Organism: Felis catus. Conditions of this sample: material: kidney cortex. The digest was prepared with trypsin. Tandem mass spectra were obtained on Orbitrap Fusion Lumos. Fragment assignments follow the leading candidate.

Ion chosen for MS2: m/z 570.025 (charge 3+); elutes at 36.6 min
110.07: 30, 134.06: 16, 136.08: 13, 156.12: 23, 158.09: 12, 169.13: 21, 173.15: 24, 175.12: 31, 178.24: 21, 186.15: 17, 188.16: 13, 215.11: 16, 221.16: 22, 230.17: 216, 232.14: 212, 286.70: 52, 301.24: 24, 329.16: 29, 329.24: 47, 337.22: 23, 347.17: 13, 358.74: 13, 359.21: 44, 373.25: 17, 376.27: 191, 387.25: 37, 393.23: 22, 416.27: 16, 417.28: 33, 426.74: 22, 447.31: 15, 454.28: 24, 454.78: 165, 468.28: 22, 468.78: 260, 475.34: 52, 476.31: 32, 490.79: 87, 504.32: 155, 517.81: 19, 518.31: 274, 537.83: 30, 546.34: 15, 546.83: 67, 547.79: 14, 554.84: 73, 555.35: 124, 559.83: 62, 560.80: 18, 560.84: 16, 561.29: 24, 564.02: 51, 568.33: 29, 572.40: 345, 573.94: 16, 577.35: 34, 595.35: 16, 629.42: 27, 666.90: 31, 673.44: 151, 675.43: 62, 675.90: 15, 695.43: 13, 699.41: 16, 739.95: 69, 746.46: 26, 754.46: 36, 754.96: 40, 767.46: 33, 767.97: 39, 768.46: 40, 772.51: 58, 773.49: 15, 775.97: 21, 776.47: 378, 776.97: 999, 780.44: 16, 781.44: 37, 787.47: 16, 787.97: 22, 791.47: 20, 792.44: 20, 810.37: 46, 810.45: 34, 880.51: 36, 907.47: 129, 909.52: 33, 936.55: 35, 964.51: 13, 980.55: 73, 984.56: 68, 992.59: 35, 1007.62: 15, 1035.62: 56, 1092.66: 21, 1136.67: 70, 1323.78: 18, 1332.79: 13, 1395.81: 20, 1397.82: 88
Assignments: y1 +K[TMT6plex] = 376.27; y2 +V = 475.34; y3 +P = 572.40; y3 2+ = 286.70; y4 +T = 673.44; y4 2+ = 337.22; y5 +V = 772.51; y7 +GY = 992.59; y8 2+ +K[TMT6plex] = 675.43; b1 +[TMT6plex]-E = 359.21; b2 2+ +K[TMT6plex] = 358.74; b3 +G = 773.49; b3 2+ = 387.25; b4 +Y = 936.55; b4 2+ = 468.78; b5 +V = 1035.62; b5 2+ = 518.31; b6 +T = 1136.67; b8 +PV = 1332.79; b8 2+ = 666.90; b6-H2O 2+ = 559.83; a5 = 1007.62; precursor-H2O 3+ = 564.02; imm. Y = 136.08; tag ion = 230.17
ID: [TMT6plex]-EK[TMT6plex]GYVTPVK[TMT6plex]
Chance of being right: 99%
Alternatives: none close
PTMs: a TMT 6/10/11-plex tag on the N-terminus, a TMT 6/10/11-plex tag on K2 and a TMT 6/10/11-plex tag on K9; Elemental formula: C71[13C]12H137N14[15N]3O20; Calculated mass: 1707.0539 Da; Share of listed intensity explained: 34%; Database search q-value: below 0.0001; Observed mass: 1707.053 Da; Residues the ladder does not order: none